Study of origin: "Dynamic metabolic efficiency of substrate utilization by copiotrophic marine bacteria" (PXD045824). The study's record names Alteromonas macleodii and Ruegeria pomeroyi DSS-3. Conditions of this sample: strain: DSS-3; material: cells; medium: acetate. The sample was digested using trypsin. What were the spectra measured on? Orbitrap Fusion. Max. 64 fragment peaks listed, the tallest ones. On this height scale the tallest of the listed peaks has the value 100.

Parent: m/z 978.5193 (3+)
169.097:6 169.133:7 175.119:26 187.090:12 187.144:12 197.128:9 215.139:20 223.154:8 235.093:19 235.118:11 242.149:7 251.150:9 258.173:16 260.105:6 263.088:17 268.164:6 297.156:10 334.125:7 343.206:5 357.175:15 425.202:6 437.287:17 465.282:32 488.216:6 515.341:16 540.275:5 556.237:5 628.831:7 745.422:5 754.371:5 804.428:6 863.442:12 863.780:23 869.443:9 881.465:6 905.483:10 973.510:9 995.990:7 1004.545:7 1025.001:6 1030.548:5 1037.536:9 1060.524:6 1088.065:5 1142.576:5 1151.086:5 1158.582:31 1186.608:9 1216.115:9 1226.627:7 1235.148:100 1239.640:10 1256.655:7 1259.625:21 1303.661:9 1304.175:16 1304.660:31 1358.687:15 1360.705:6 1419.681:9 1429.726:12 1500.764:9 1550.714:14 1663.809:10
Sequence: TLIHPAQVEIANTAFAPSEAEIDLARR
Certainty: 0.90
Modifications: none; Chemical formula: C129H209N37O41; Calculated monoisotopic mass: 2932.5407 Da; Matched intensity: 45%; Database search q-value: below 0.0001; Organism: Ruegeria pomeroyi; Neutral mass: 2932.536 Da; Order taken from the database: T1-L2, Q7-V8, E9-A16, P17-D23, L24-R26
Peaks accounted for: y1 (175.119), a2 (187.144), b2-H2O (197.128), b2 (215.139), y4^2+ (258.173), internal PAQ (297.156), internal QVE (357.175), a4 (437.287), b4 (465.282), y4 (515.341), y11^2+ (628.831), y24^3+ (869.443), y19^2+ (1037.536), y10-NH3 (1142.576), y21^2+ (1151.086), y22^2+ (1186.608), y23-NH3^2+ (1226.627), y23^2+ (1235.148), y11-NH3 (1239.640), y11 (1256.655), y24^2+ (1303.661)